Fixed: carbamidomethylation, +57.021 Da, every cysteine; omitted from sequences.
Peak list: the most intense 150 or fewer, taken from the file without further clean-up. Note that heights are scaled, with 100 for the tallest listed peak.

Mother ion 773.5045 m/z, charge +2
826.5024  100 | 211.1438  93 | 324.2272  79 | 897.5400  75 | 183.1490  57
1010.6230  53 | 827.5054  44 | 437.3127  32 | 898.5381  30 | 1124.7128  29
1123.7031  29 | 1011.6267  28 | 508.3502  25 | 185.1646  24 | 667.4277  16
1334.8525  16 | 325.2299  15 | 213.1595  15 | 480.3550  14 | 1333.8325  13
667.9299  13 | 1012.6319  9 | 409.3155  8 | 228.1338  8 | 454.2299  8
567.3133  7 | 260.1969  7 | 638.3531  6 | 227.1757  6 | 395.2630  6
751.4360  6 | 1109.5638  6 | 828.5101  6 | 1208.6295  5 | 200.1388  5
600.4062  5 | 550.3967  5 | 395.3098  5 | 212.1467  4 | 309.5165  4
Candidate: LVPLLLAPENLILK (confidence 99%)
Mods: none
Formula: C75H132N16O18
Theoretical neutral mass: 1544.9906 Da
Mass error: +2.5 ppm
Bond coverage: 7 of 13
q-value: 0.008
Order taken from the database: L1-V2, P3-L4, P8-E9, N10-I12, L13-K14
Fragment assignments: y2 260.1969, y5 600.4062, y7 826.5024, y8 897.5400, y9 1010.6230, y10 1123.7031, y12 1333.8325, y12²⁺ 667.4277, b2 213.1595, a2 185.1646, internal-PL-CO 183.1490, internal-NL-CO 200.1388, internal-PL 211.1438, internal-LL 227.1757, internal-NL 228.1338, internal-PLL 324.2272, internal-LLAP 395.2630, internal-PLLL 437.3127, internal-PENL 454.2299, internal-PLLLA 508.3502, internal-PENLI 567.3133, internal-PL M+1 212.1467, internal-PLL M+1 325.2299, y12²⁺ M+1 667.9299, y7 M+1 827.5054, y7 M+2 828.5101, y8 M+1 898.5381, y9 M+1 1011.6267, y9 M+2 1012.6319, y10 M+1 1124.7128

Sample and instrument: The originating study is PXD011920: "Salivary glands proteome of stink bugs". Conditions of this sample: material: salivary glands (mature females); extract: soluble protein, trypsin digest. Digest: trypsin. The measurements were made on Q Exactive Plus.